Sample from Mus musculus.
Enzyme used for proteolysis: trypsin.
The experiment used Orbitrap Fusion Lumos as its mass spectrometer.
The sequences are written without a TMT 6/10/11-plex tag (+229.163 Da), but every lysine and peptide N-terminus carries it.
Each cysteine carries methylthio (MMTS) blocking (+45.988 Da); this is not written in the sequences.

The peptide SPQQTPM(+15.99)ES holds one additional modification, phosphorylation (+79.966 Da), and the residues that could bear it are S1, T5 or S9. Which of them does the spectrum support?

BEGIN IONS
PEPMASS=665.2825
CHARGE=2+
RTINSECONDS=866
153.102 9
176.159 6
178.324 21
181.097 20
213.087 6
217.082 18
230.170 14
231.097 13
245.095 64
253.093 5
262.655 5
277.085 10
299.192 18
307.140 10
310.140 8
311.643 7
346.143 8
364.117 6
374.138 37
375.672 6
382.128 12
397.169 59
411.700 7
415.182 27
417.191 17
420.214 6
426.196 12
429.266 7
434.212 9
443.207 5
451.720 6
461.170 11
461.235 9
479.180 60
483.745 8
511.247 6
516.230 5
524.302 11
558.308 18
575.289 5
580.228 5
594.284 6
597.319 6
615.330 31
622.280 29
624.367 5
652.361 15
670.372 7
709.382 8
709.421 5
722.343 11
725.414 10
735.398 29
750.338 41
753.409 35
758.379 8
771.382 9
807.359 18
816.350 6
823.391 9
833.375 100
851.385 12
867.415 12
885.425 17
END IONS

The assignment to S1 agrees with b1 at 397.169, b3 at 622.280 and b4 at 750.338, while the assignment to T5 does not. Localization to S1 is in line with b1 at 397.169, y4 at 479.180 and b4 at 750.338; localization to S9 is not. The site turns out to be S1: S(+79.97)PQQTPM(+15.99)ES.

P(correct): 0.99
Ions assigned:
y2-H2O 217.082
intact tag 230.170
int. PM(+15.99) 245.095
int. M(+15.99)E 277.085
int. TPM(+15.99) 346.143
y3-H2O 364.117
int. PM(+15.99)E 374.138
y3 382.128
b1 397.169
y4-CH4SO 415.182
y4-H2O 461.170
y4 479.180
y5-CH4SO 516.230
b3-H3PO4 524.302
y5 580.228
a3 594.284
b3 622.280
b4-H3PO4 652.361
a4 722.343
b4 750.338
b5-H3PO4 753.409
a5 823.391
b5-H2O 833.375
b5 851.385